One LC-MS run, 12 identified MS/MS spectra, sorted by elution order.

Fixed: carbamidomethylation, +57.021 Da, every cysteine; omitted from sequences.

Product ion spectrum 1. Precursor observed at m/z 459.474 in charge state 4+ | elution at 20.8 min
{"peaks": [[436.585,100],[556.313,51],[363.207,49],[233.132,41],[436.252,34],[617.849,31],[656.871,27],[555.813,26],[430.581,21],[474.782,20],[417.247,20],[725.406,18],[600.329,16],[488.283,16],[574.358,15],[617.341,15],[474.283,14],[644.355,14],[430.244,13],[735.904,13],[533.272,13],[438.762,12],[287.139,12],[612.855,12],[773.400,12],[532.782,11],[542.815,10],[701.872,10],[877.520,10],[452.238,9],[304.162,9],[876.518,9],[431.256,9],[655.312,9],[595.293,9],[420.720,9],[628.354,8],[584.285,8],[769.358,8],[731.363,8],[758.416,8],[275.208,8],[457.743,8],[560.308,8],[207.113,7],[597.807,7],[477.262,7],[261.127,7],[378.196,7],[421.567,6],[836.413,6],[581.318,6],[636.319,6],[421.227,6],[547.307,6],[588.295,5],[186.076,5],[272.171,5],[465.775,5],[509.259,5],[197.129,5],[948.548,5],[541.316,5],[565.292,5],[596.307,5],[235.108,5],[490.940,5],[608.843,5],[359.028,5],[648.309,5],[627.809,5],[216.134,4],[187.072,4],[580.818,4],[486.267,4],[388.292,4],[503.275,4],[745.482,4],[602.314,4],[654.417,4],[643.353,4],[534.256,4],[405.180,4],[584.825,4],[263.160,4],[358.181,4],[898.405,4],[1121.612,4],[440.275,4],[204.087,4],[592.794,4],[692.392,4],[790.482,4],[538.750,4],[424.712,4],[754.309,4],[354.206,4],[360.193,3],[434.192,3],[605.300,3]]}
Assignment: M[+15.9949]KEYGEQIDPSTHRK, good, 90%
Fragment annotation:
y6 2+ 363.21
y6 725.41
y9-NH3 2+ 532.78
y7 2+ 420.72
y5 628.35
y8 2+ 477.26
y4 541.32
b3 405.18
y3 440.28
b6 754.31

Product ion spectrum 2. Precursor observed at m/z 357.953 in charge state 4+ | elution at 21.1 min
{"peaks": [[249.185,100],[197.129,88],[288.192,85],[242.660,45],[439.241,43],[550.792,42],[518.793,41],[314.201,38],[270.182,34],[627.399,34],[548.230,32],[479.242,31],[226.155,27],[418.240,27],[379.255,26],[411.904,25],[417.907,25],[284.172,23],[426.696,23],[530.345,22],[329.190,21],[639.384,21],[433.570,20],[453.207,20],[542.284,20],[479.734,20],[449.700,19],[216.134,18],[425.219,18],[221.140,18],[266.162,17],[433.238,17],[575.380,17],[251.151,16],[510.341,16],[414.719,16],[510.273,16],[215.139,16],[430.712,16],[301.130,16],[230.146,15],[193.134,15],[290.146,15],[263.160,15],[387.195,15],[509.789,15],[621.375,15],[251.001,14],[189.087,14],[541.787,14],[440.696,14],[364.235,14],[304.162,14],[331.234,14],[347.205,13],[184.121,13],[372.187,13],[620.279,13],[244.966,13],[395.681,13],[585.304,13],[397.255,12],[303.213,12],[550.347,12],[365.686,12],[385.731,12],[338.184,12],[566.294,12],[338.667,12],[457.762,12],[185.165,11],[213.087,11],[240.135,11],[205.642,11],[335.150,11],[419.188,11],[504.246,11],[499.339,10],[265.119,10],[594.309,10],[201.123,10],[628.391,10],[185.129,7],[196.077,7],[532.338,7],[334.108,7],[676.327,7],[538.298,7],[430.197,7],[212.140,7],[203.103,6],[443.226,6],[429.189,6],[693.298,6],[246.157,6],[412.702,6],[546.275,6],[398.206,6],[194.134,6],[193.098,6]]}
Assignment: LSKGEM[+15.9949]KELLHK, good, 90%
Fragment annotation:
y11 3+ 439.24
y9 2+ 550.79
y9-CH4SO 2+ 518.79
y2 284.17
y5 639.38
y9-NH3 2+ 542.28
y2-H2O 266.16
y4 510.34
b7-NH3 2+ 387.20
y5-H2O 621.38
y9-H2O 2+ 541.79
y3 397.26
y7 2+ 457.76
b2 201.12

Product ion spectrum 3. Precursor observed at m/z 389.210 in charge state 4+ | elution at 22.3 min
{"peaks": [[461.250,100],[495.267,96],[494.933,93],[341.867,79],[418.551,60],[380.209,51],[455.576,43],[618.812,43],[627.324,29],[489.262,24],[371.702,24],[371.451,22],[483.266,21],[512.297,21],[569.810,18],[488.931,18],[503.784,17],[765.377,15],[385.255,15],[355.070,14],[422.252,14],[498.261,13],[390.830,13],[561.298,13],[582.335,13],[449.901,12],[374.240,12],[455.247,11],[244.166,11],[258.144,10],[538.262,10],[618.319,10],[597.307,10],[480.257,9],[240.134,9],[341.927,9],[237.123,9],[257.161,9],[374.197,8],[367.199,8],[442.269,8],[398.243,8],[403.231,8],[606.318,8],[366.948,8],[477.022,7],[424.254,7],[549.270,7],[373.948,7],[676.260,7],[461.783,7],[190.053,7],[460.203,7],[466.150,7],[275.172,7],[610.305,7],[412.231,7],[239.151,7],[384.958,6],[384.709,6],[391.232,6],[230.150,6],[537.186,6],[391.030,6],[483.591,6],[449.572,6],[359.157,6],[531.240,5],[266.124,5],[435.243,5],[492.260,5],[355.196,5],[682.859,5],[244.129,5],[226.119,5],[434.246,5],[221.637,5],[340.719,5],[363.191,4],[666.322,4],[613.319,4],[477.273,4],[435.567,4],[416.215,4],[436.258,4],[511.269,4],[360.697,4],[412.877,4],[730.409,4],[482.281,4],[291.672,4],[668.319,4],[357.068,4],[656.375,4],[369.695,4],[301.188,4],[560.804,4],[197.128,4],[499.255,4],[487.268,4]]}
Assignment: ATKDDYYRRPLR, firm, 98%
Fragment annotation:
y10 3+ 461.25
y11 3+ isotope 495.27
y11 3+ 494.93
y7 3+ 341.87
y9 3+ 418.55
y8 3+ 380.21
y9-NH3 2+ 618.81
y9 2+ 627.32
y11 4+ isotope 371.70
y11 4+ 371.45
y7 2+ 512.30
y8 2+ 569.81
y7-NH3 2+ 503.78
y3 385.26
y6-NH3 2+ 422.25
y8-NH3 2+ 561.30
y9-H2O 2+ 618.32
internal-TKDD 460.20
precursor-NH3 4+ 384.96
precursor-H2O 4+ 384.71
internal-TK 230.15
internal-KDD 359.16
b5 531.24
b5 2+ 266.12
y10-NH3 2+ 682.86
internal-KD 244.13
y5-NH3 2+ 340.72
b4 416.22
b3 301.19
y8-H2O 2+ 560.80

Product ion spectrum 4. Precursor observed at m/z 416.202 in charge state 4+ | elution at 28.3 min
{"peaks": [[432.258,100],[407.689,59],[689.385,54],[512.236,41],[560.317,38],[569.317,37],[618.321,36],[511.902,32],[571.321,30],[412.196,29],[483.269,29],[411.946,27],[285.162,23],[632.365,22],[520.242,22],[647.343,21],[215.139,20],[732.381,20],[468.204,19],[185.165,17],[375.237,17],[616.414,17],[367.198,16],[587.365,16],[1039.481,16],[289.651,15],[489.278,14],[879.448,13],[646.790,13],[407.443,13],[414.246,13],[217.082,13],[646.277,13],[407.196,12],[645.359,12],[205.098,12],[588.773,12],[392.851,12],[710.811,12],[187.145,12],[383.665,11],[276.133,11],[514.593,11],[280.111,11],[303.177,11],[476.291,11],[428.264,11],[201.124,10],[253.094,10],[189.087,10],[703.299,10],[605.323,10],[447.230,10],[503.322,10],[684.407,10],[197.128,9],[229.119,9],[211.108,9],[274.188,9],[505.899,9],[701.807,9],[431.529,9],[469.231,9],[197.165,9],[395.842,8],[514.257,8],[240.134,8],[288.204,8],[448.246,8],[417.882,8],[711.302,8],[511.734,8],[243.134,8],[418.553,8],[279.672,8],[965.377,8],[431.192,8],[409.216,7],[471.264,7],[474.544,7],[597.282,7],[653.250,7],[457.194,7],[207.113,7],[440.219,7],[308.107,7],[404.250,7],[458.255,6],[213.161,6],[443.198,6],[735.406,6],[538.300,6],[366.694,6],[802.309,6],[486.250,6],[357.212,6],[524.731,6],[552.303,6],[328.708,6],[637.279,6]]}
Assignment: KLEDHCFYHGTVR, firm, 99%
Fragment annotation:
y4 432.26
y12 3+ isotope 512.24
y5 569.32
y12 3+ 511.90
precursor-NH3 4+ isotope 412.20
precursor-NH3 4+ 411.95
y5 2+ 285.16
y8 2+ 520.24
y6 732.38
y3 375.24
y8 1039.48
y7 879.45
y4-H2O 414.25
y9 2+ 588.77
y9 3+ 392.85
y11 2+ 710.81
b6-NH3 2+ 383.67
y2 274.19
y11-H2O 2+ 701.81
y10 3+ isotope 431.53
b4-NH3 469.23
y8-NH3 2+ 511.73
y10 3+ 431.19
b7-NH3 2+ 457.19
y6 2+ 366.69
y10-H2O 2+ 637.28

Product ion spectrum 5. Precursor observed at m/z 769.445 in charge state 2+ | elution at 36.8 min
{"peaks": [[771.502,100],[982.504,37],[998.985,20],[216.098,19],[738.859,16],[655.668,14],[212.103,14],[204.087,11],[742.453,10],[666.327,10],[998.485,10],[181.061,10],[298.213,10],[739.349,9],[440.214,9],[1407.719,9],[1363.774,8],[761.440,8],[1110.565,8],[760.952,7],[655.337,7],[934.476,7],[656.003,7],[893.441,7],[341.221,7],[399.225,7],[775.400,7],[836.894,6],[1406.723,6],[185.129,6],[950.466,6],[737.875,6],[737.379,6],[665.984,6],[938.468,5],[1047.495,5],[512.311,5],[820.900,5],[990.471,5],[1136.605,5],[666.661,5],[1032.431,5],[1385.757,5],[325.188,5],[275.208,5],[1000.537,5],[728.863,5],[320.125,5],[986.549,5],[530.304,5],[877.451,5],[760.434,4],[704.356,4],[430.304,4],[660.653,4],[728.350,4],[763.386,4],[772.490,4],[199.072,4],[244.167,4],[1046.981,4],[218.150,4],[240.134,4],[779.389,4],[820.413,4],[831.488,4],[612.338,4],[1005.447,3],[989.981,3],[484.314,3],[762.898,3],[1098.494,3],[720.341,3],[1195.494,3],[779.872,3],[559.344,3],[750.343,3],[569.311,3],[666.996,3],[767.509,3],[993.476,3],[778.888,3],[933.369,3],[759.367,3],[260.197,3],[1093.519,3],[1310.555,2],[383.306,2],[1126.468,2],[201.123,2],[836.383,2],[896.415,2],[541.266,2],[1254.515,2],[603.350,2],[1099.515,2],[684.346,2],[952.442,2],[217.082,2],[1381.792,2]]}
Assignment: LALIQPSREQVQR, good, 90%
Fragment annotation:
y8-NH3 982.50
b3 298.21
b12 1363.77
y9-NH3 1110.57
y6-H2O 2+ 399.23
b2 185.13
y4 530.30
precursor-H2O 2+ 760.43
y10-NH3 2+ 612.34

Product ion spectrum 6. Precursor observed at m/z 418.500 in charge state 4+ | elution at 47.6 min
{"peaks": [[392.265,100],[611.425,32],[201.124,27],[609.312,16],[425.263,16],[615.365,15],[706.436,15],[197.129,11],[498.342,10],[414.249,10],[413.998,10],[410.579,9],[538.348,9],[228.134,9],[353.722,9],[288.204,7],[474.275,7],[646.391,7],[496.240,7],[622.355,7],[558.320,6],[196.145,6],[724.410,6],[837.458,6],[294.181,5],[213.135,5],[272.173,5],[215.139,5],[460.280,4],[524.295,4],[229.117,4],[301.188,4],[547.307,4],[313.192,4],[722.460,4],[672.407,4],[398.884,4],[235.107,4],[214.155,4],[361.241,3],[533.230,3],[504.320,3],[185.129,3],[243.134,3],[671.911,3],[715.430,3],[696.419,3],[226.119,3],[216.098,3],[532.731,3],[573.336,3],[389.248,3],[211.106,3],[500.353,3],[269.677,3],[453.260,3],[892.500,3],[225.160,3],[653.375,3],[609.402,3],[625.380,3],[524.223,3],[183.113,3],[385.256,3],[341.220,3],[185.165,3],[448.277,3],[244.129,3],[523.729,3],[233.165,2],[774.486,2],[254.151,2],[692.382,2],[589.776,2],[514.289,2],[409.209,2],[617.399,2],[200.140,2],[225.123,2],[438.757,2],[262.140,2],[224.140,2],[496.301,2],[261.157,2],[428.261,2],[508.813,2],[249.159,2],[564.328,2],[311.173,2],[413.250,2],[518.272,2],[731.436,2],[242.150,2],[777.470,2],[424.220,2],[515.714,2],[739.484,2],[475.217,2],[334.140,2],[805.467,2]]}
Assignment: QLSLARPQAPALHLR, firm, 99%
Fragment annotation:
y3 425.26
y11 2+ 615.37
y6 706.44
precursor-NH3 4+ 414.25
precursor-H2O 4+ 414.00
y11 3+ 410.58
y4 538.35
y6 2+ 353.72
y2 288.20
b9-H2O 2+ 474.28
b11-H2O 2+ 558.32
y3 2+ 213.14
a3 301.19
y12 2+ isotope 672.41
a2 214.16
y12 2+ 671.91
y13 2+ 715.43
y4 2+ 269.68
internal-ARPQ 453.26
y12 3+ 448.28
b2-NH3 225.12
b8-H2O 2+ 438.76
b2-H2O 224.14
internal-SLAR 428.26
b3-H2O 311.17
b2 242.15
y7 777.47

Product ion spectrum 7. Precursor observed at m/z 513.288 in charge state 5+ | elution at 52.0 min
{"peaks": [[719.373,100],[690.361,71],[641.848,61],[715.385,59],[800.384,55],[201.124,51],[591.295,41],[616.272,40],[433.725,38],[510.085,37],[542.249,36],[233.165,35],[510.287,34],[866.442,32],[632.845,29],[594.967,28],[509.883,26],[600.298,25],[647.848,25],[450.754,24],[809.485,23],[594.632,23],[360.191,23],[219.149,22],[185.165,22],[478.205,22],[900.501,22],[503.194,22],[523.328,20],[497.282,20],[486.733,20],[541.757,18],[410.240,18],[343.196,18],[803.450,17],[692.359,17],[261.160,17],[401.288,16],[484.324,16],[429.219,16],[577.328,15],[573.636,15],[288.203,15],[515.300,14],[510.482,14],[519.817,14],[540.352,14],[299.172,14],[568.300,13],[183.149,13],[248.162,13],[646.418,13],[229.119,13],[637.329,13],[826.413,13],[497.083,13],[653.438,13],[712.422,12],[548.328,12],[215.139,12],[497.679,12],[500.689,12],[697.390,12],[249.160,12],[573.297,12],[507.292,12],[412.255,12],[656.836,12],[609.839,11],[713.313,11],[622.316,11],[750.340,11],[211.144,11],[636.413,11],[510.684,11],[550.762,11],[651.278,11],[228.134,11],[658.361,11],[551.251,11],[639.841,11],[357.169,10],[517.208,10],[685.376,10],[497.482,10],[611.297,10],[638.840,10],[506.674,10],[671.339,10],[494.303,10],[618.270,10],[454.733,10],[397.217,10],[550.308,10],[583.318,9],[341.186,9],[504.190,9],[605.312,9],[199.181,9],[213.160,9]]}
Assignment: KIANLLKPDKEIVQDGDHM[+15.9949]IIR, firm, 99%
Fragment annotation:
y10-H2O 2+ 591.30
precursor-NH3 5+ isotope 510.09
y9-NH3 2+ 542.25
precursor-NH3 5+ 2nd isotope 510.29
y15 3+ isotope 594.97
precursor-NH3 5+ 509.88
y10 2+ 600.30
y15 3+ 594.63
b5-NH3 523.33
y8 2+ 486.73
y9-H2O 2+ 541.76
b4-NH3 410.24
y5 2+ 343.20
y3 401.29
y4-CH4SO 484.32
y7 2+ 429.22
y2 288.20
b5 540.35
internal-IAN 299.17
y10-CH4SO 2+ 568.30
y16 3+ 637.33
b6 653.44
y4 548.33
internal-IANL 412.26
y11 2+ 656.84
b6-NH3 636.41
y9 2+ 550.76
y5 685.38
y8-CH4SO 2+ 454.73
y7-CH4SO 2+ 397.22

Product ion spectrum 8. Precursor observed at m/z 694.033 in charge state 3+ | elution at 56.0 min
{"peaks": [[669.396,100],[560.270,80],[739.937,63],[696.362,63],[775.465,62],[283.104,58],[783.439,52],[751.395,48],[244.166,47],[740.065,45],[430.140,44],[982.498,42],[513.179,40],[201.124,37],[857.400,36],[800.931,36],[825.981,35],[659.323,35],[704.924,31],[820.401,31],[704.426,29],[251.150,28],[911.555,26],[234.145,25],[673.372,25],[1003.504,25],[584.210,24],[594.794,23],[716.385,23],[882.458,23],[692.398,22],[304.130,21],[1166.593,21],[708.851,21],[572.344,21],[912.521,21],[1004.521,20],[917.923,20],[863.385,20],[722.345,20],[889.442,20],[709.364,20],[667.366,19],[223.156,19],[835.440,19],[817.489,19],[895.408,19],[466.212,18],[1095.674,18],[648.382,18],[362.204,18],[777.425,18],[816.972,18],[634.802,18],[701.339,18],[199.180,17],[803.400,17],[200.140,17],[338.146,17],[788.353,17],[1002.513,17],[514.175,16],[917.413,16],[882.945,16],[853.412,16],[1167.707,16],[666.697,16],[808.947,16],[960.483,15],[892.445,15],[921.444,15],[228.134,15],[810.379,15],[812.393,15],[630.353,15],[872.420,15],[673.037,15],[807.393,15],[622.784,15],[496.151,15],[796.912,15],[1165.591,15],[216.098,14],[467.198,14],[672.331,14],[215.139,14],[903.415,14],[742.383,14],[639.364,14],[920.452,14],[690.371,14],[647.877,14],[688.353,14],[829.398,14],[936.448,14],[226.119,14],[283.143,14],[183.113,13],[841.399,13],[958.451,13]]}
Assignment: [-17.0265]-QGNM[+15.9949]TAALQAALKNPPINTK, firm, 99%
Fragment annotation:
y6 669.40
y14 2+ 739.94
y15 2+ 775.47
b3 283.10
y7 783.44
b4 430.14
b5-H2O 513.18
y16 2+ 825.98
y13 2+ isotope 704.92
y13 2+ 704.43
b6-H2O 584.21
y5 572.34
b8-CH4SO 722.35
y10 1095.67
y12 2+ isotope 648.38
y3 362.20
y16-H2O 2+ 816.97
b16 2+ 803.40
b10-CH4SO 921.44
y12-NH3 2+ 639.36
y12 2+ 647.88
precursor-NH3 3+ 688.35

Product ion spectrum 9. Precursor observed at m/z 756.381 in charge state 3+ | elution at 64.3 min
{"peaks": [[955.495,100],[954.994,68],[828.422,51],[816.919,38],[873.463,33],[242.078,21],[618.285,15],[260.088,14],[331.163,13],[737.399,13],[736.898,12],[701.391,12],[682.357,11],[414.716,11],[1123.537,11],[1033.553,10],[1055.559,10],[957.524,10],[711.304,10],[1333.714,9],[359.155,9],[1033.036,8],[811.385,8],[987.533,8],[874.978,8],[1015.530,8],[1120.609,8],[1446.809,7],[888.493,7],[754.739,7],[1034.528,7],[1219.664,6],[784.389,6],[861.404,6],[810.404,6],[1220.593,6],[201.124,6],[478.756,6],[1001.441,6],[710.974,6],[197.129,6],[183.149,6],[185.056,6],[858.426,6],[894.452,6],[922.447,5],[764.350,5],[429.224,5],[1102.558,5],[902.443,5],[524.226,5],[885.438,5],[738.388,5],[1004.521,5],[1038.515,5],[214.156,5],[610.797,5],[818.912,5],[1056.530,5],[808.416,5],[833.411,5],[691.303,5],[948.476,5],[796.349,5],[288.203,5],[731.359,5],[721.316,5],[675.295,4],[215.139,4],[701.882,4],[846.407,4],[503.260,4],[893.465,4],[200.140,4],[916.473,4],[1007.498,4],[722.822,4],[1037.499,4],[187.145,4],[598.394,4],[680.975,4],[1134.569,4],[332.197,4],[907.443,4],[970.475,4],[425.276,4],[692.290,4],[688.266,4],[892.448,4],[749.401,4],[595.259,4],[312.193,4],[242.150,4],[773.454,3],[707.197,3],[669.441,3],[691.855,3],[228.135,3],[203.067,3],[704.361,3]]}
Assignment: DSGVYLCAAVEQGFTQPLRR, good, 90%
Fragment annotation:
y16 2+ isotope 955.50
y16 2+ 954.99
y14 2+ 816.92
y15 2+ 873.46
b3-H2O 242.08
b3 260.09
a4 331.16
y13 2+ isotope 737.40
y13 2+ 736.90
y12 2+ 701.39
y8-NH3 957.52
b4 359.16
y18 2+ 1033.04
b2-H2O 185.06
y17 2+ 1004.52
y14-NH3 2+ 808.42
internal-AAV 242.15
b2 203.07

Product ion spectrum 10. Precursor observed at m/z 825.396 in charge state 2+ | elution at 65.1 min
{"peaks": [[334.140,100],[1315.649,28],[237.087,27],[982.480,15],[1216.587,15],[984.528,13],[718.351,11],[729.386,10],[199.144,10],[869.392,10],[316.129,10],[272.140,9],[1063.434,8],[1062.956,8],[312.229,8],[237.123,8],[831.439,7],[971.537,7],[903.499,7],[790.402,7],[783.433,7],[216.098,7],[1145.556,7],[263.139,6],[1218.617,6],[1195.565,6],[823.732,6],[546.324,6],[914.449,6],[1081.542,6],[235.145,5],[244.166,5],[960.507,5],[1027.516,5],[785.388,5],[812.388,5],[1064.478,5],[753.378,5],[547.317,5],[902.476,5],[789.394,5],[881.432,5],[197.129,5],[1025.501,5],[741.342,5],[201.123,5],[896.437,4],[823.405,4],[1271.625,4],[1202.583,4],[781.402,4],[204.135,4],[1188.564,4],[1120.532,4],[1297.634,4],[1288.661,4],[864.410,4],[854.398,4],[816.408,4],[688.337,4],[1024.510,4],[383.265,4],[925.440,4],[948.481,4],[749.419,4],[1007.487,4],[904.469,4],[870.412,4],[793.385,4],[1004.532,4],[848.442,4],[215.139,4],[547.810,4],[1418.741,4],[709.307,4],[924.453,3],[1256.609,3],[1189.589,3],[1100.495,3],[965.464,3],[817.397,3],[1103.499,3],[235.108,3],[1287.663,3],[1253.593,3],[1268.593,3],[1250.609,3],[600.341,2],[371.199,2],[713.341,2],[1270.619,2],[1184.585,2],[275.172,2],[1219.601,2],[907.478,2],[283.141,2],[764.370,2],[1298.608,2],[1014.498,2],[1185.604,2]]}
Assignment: [-17.0265]-QQLESVSNGWTVYR, good, 90%
Fragment annotation:
y8 982.48
b8 869.39
y9 1081.54
y6 781.40
y11 1297.63
precursor-H2O 2+ 816.41
y8-NH3 965.46
y6-NH3 764.37

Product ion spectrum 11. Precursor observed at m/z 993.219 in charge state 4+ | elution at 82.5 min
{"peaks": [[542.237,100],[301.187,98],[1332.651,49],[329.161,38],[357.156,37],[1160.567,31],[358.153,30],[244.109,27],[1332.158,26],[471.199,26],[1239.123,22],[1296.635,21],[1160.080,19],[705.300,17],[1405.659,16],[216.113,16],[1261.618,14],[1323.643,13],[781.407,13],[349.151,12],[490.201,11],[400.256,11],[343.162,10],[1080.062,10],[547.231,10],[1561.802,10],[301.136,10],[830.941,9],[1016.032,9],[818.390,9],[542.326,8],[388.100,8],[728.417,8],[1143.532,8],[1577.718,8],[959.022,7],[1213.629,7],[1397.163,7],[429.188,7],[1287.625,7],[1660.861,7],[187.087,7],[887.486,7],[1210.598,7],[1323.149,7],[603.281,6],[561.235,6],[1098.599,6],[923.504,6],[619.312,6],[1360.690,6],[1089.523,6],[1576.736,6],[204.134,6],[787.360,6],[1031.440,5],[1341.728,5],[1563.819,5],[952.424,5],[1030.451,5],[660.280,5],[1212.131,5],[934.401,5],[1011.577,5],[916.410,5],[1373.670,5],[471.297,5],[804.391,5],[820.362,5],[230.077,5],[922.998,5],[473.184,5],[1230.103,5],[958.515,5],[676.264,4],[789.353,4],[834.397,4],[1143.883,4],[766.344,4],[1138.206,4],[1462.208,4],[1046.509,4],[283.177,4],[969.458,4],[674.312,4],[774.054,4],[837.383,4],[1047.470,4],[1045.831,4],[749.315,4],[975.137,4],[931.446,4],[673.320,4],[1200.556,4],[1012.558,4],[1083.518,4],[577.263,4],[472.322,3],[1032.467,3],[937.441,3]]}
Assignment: [+42.0106]-AGWNAYIDNLM[+15.9949]ADGTCQDAAIVGYKDSPSVWAAVPGK, firm, 99%
Fragment annotation:
b5 542.24
y3 301.19
y26 2+ isotope 1332.65
a3 329.16
b3 357.16
internal-GWN 358.15
internal-GW 244.11
y26 2+ 1332.16
b4 471.20
y24 2+ 1239.12
y25 2+ 1296.64
y22 2+ 1160.08
b6 705.30
y27 2+ 1405.66
internal-GW-CO 216.11
y26-NH3 2+ 1323.64
y15 2+ 781.41
internal-NAY 349.15
internal-DNLM[+15.9949] 490.20
y4 400.26
internal-IDN 343.16
y21 2+ 1080.06
y15 1561.80
y16 2+ 830.94
y20 2+ 1016.03
b7 818.39
y6 542.33
y7 728.42
y32 3+ 1143.53
y19 2+ isotope 959.02
y12 1213.63
y27-NH3 2+ 1397.16
internal-GWNA 429.19
y25-H2O 2+ 1287.63
y16 1660.86
y17 2+ 887.49
y23 2+ 1210.60
y26-H2O 2+ 1323.15
y11 1098.60
y18 2+ isotope 923.50
y30 2+ 1576.74
y2 204.13
y13 1341.73
y10 1011.58
y27-CH4SO 2+ 1373.67
y5 471.30
internal-DN 230.08
y18 2+ 923.00
y24-H2O 2+ 1230.10
y19 2+ 958.52
y28 2+ 1462.21
y3-H2O 283.18
b9 1047.47
y28 3+ 975.14
y27 3+ 937.44

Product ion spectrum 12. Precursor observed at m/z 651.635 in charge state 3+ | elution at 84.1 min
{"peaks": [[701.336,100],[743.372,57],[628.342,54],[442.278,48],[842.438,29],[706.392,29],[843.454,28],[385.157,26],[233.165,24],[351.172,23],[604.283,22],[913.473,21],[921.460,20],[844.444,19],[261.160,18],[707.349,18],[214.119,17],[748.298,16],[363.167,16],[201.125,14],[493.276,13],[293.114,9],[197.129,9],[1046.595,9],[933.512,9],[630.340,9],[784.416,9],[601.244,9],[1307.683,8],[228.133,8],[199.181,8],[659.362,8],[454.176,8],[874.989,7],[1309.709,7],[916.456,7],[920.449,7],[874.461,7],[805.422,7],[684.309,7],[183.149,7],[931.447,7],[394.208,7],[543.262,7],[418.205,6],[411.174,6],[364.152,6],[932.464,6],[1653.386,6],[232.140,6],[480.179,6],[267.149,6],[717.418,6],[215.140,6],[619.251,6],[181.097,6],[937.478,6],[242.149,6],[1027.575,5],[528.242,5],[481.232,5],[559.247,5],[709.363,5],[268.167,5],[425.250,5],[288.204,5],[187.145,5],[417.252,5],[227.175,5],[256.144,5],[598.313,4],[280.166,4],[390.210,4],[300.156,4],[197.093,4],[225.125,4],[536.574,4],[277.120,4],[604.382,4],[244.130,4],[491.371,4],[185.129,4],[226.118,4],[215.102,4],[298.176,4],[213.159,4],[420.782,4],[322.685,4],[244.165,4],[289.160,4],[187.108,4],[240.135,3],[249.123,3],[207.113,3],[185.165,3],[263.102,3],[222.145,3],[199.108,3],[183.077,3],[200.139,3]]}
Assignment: [-17.0265]-QLCSFEIYEVPWENR, firm, 99%
Fragment annotation:
y5 701.34
b3 385.16
y5 2+ 351.17
y4 604.28
b6 748.30
a2 197.13
b5-H2O 601.24
b4-H2O 454.18
y5-NH3 684.31
y3 418.21
internal-SFE 364.15
b5 619.25
b2 225.13
y2 289.16
b2-H2O 207.11

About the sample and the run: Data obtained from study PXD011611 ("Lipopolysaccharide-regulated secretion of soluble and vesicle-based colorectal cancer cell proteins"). The biological material was derived from Homo sapiens. The sample: health: colorectal cancer. Cleaved with trypsin. Tandem mass spectra were obtained on Q Exactive by means of HCD fragmentation.